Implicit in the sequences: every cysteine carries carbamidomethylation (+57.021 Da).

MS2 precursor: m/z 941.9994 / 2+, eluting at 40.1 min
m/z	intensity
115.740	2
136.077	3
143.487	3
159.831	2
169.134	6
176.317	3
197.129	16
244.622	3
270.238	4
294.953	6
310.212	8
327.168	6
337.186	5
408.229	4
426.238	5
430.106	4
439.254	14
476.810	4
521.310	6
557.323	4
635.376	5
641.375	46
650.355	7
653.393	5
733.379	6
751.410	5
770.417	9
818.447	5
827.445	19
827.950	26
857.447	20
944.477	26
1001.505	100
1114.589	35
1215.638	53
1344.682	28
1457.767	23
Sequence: ASAPVLETLGSSEPAGGALR
Chance of being right: 99%
Precursor error: +2.5 ppm; Bonds covered: 11 of 19; Organism: Homo sapiens; Measured neutral mass: 1881.984 Da; Stretches of unproven order: A1-A3, P14-R20
Assigned peaks:
115.740	2	?
136.077	3	?
143.487	3	?
159.831	2	?
169.134	6	int. PV-28
176.317	3	?
197.129	16	int. PV
244.622	3	?
270.238	4	?
294.953	6	?
310.212	8	int. PVL
327.168	6	b4
337.186	5	?
408.229	4	b5-18
426.238	5	b5
430.106	4	?
439.254	14	int. PVLE
476.810	4	?
521.310	6	b6-18
557.323	4	?
635.376	5	?
641.375	46	y7
650.355	7	b7-18
653.393	5	int. PVLETL
733.379	6	?
751.410	5	?
770.417	9	y8
818.447	5	y17-18^2
827.445	19	y17^2
827.950	26	y17^2+i
857.447	20	y9
944.477	26	y10
1001.505	100	y11
1114.589	35	y12
1215.638	53	y13
1344.682	28	y14
1457.767	23	y15

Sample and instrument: organism=Homo sapiens. MS2 fragmentation method: HCD.